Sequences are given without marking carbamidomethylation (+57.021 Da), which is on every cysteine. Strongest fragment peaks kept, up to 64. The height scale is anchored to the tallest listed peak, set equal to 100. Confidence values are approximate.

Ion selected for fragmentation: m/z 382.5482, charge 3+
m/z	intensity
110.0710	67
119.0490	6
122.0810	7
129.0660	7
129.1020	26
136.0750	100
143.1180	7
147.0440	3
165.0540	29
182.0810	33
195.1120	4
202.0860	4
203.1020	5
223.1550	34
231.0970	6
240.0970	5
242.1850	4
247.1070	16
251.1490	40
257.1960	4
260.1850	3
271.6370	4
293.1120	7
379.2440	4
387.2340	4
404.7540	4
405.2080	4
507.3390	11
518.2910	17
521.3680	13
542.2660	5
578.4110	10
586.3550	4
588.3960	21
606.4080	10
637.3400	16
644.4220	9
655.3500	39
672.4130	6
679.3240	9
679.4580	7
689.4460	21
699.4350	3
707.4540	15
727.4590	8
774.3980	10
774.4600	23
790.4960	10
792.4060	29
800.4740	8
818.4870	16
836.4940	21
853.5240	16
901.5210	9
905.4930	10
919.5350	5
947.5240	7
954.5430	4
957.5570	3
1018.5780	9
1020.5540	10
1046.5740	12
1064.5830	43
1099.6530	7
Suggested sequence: HLKKVTEQY (confidence 0.99)
Error: -1.1 ppm | Cleavages seen: 7 of 8
Interpreted peaks: 182.0810 [y1], 251.1490 [b2], 379.2440 [b3], 507.3390 [b4], 606.4080 [b5], 707.4540 [b6], 836.4940 [b7], 293.1120 [y2-NH3], 588.3960 [b5-H2O], 689.4460 [b6-H2O], 818.4870 [b7-H2O], 947.5240 [b8-NH3], 223.1550 [a2], 578.4110 [a5], 679.4580 [a6], 203.1020 [internal-TE-CO], 231.0970 [internal-TE], 242.1850 [internal-LK], 257.1960 [internal-KK], 110.0710 [imm(H)], 136.0750 [imm(Y)]

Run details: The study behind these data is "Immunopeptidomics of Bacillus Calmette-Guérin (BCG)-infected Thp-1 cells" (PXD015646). Conditions of this sample: organism: Homo sapiens infected with Mycobacterium bovis BCG; strain: THP-1; material: macrophage-like cells (PMA-differentiated); treatment: infection with BCG-GFP; extract: HLA class I-bound peptides (W6/32 immunoprecipitation); fraction: pooled odd HPLC fractions. The peptides were measured without protease digestion. Data acquired on Orbitrap Fusion Lumos.